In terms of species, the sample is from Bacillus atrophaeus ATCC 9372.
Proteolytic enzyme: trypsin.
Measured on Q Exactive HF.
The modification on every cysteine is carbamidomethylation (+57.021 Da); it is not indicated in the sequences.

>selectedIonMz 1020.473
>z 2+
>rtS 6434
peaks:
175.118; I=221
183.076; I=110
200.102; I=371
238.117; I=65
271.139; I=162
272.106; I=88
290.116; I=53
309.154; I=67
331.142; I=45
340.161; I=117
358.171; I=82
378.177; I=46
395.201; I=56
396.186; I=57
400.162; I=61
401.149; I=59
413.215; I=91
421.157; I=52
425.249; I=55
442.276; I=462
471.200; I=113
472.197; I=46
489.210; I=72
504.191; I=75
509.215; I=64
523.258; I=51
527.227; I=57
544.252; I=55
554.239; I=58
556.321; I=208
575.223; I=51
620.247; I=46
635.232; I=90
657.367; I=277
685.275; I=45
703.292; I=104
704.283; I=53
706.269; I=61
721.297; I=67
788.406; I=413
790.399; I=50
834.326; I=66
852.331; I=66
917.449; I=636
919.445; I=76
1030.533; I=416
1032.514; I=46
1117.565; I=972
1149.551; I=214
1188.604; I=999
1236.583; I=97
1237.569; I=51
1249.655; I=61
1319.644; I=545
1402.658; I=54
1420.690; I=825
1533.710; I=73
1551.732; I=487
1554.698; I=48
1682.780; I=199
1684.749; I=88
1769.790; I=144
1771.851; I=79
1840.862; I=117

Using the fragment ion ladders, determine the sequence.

Precursor at m/z 1020.473 and 2+, hence neutral mass 2038.931 Da.

y series, reading in from the C-terminus, initial value water plus a proton (19.018):
y1 175.118: +156.100 = R
y? 442.276: +267.158 = unidentified residues
y? 556.321: +114.045 = N
y? 657.367: +101.046 = T
y? 788.406: +131.039 = M
y? 917.449: +129.043 = E
y? 1030.533: +113.084 = L/I
y? 1117.565: +87.032 = S
y? 1188.604: +71.039 = A
y? 1319.644: +131.040 = M
y? 1420.690: +101.046 = T
y? 1551.732: +131.042 = M
y? 1682.780: +131.048 = M
What is left from the last y ion to MH+: 357.16 = unidentified residues

b fragments, read from the N-terminus, starting with one proton (1.007):
b2 200.102: +199.095 = possibly A + Q (order not shown)
b3 271.139: +71.037 = A
b4 358.171: +87.032 = S
b5 489.210: +131.039 = M
b6 620.247: +131.037 = M
b7 721.297: +101.050 = T
b8 852.331: +131.034 = M

These steps get as far as {199.095}ASMMTMASLEMTN{267.158}R, leaving the gaps open. Each L may be isoleucine.

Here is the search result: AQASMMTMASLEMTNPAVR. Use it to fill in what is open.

The gap of 199.095 is AQ, calculated 199.096.
The gap of 267.158 is PAV, calculated 267.158.
Its calculated mass is 2038.931 Da, and the precursor gives 2038.931.

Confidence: 99%
Ion assignments: y1 = 175.12; b2-NH3 = 183.08; b2 = 200.10; b3 = 271.14; internal ASM-H2O = 272.11; internal ASM = 290.12; b4-H2O = 340.16; b4 = 358.17; internal ASMM = 421.16; y4-NH3 = 425.25; y4 = 442.28; b5-H2O = 471.20; b5 = 489.21; y5 = 556.32; b6 = 620.25; y6 = 657.37; b7-H2O = 703.29; b7 = 721.30; y7 = 788.41; b8-H2O = 834.33; b8 = 852.33; y8 = 917.45; y9 = 1030.53; y10 = 1117.57; y11 = 1188.60; y12 = 1319.64; y13 = 1420.69; y14-H2O = 1533.71; y14 = 1551.73; y15 = 1682.78; y16 = 1769.79